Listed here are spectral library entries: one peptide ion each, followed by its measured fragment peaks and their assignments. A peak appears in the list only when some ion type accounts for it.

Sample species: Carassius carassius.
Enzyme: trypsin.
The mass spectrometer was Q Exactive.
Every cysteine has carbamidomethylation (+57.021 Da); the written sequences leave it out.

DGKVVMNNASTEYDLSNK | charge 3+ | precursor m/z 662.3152
261.155; 6 (y(2))
283.140; 6 (b(3)-H2O)
301.153; 7 (b(3))
348.187; 21 (y(3))
382.210; 5 (b(4)-H2O)
400.219; 21 (b(4))
421.195; 7 (b(8)-NH3^2)
429.708; 20 (b(8)^2)
456.708; 6 (b(9)-NH3^2)
461.271; 10 (y(4))
465.226; 7 (b(9)^2)
499.286; 34 (b(5))
576.301; 23 (y(5))
630.321; 23 (b(6))
727.346; 9 (b(7)-NH3)
739.355; 63 (y(6))
744.371; 13 (b(7))
858.415; 31 (b(8))
868.404; 32 (y(7))
969.453; 46 (y(8))
1056.489; 100 (y(9))
Est. probability: 99%

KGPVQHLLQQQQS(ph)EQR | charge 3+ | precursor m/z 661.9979
175.119; 13 (y(1))
303.177; 15 (y(2))
324.183; 14 (b(6)^2)
380.726; 18 (b(7)^2)
437.269; 23 (b(8)^2)
647.363; 74 (b(6))
656.001; 14 (precursor-H2O^3)
757.353; 19 (y(6)-H3PO4)
760.446; 21 (b(7))
873.532; 36 (b(8))
1001.585; 100 (b(9))
1013.490; 16 (y(8)-H3PO4)
Est. probability: 99%